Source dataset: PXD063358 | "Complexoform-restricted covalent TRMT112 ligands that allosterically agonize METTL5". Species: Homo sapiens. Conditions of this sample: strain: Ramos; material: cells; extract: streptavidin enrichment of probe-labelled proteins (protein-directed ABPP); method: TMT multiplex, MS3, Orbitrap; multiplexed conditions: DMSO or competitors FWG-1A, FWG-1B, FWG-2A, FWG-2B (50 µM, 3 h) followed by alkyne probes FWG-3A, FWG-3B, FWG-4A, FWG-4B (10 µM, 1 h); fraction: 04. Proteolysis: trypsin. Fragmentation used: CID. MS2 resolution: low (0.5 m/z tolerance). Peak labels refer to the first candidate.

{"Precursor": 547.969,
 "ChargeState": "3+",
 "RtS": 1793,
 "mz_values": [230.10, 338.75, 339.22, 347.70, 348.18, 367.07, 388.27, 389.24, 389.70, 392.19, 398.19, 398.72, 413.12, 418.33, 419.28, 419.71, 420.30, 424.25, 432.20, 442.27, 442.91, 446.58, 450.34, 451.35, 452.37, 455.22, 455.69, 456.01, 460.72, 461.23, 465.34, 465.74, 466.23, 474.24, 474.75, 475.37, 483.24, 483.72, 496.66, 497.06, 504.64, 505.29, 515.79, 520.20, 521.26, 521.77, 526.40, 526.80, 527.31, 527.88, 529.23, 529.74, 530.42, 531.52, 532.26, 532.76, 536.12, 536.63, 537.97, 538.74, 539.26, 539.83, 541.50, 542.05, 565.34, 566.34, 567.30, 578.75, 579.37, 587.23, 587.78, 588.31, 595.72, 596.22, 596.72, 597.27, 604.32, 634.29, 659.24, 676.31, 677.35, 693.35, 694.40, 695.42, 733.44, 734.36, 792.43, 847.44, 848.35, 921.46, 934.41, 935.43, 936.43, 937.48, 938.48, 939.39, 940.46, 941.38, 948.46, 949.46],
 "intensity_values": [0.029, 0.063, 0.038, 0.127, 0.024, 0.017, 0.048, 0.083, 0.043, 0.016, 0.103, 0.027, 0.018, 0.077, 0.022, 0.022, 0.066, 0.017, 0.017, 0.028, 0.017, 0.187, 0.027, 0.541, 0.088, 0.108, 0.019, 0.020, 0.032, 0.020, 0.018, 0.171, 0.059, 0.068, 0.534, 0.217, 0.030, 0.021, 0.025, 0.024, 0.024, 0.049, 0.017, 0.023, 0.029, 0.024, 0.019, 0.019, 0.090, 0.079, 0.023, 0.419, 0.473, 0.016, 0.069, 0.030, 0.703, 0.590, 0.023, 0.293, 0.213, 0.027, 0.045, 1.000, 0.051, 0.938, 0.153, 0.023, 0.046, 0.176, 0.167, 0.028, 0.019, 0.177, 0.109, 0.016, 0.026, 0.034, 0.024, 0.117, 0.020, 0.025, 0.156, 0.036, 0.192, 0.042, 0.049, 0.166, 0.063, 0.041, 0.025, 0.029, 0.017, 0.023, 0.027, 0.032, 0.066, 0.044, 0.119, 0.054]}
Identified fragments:
451.35 → y1
566.34 → y2
694.40 → y3
347.70 → y3++
398.19 → y4++
455.22 → y5++
418.33 → b1
604.32 → b3
733.44 → b4
847.44 → b5
948.46 → b6
474.75 → b6++
538.74 → b7++
596.22 → b8++
676.31 → y3-H2O
389.24 → y4-H2O++
465.74 → b6-H2O++
529.74 → b7-H2O++
587.78 → b8-H2O++ or b8-NH3++
542.05 → parent-H2O+++
419.28 → b1 iso1
452.37 → y1 iso1
567.30 → y2 iso1
695.42 → y3 iso1
734.36 → b4 iso1
848.35 → b5 iso1
949.46 → b6 iso1
Putative peptide: [+304.2071]-LEGENTQDK[+304.2071]
Match confidence: firm
Calculated mass: 1640.8867 Da
Intensity explained: 56%
Backbone bonds with an ion: 7 of 8
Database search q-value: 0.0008
Protein's organism: Homo sapiens
Order not shown by the fragments: E2-G3